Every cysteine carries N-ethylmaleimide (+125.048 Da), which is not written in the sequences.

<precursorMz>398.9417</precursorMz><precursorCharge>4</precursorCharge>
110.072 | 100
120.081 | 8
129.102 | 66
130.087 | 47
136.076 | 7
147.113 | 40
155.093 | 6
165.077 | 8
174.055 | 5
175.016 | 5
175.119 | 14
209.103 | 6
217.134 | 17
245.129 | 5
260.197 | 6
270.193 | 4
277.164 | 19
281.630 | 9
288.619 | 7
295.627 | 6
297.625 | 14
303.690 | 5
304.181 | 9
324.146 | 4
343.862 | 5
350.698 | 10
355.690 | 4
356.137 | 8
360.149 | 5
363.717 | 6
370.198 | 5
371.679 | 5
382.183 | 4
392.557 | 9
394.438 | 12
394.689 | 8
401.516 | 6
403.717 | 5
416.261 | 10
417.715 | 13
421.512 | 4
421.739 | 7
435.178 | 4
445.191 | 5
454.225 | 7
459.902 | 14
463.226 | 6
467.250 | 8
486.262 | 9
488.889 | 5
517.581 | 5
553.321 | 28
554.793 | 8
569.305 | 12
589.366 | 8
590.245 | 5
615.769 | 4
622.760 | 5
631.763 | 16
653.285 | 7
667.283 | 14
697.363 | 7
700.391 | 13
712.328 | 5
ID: HW[Dioxidation]EHEERPEAIK
Confidence: 60%
Annotation:
110.072 | 100 = immonium H
120.081 | 8 = ?
129.102 | 66 = y1-H2O
130.087 | 47 = y1-NH3
136.076 | 7 = ?
147.113 | 40 = y1
155.093 | 6 = ?
165.077 | 8 = ?
174.055 | 5 = ?
175.016 | 5 = ?
175.119 | 14 = ?
209.103 | 6 = ?
217.134 | 17 = ?
245.129 | 5 = ?
260.197 | 6 = y2
270.193 | 4 = ?
277.164 | 19 = ?
281.630 | 9 = ?
288.619 | 7 = ?
295.627 | 6 = ?
297.625 | 14 = ?
303.690 | 5 = ?
304.181 | 9 = ?
324.146 | 4 = ?
343.862 | 5 = ?
350.698 | 10 = ?
355.690 | 4 = ?
356.137 | 8 = b2
360.149 | 5 = ?
363.717 | 6 = ?
370.198 | 5 = y9^3
371.679 | 5 = ?
382.183 | 4 = ?
392.557 | 9 = ?
394.438 | 12 = parent-H2O^4
394.689 | 8 = parent-NH3^4
401.516 | 6 = ?
403.717 | 5 = ?
416.261 | 10 = ?
417.715 | 13 = ?
421.512 | 4 = b9^3
421.739 | 7 = y7^2
435.178 | 4 = ?
445.191 | 5 = b10^3
454.225 | 7 = ?
459.902 | 14 = ?
463.226 | 6 = ?
467.250 | 8 = ?
486.262 | 9 = y8^2
488.889 | 5 = ?
517.581 | 5 = ?
553.321 | 28 = ?
554.793 | 8 = y9^2
569.305 | 12 = ?
589.366 | 8 = ?
590.245 | 5 = ?
615.769 | 4 = ?
622.760 | 5 = b9-H2O^2
631.763 | 16 = b9^2
653.285 | 7 = ?
667.283 | 14 = b10^2
697.363 | 7 = ?
700.391 | 13 = ?
712.328 | 5 = ?

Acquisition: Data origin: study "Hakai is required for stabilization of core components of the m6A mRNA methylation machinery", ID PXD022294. The sample was sourced from Drosophila melanogaster. For digestion, trypsin was used. Instrument = Q Exactive Plus; fragmentation = HCD.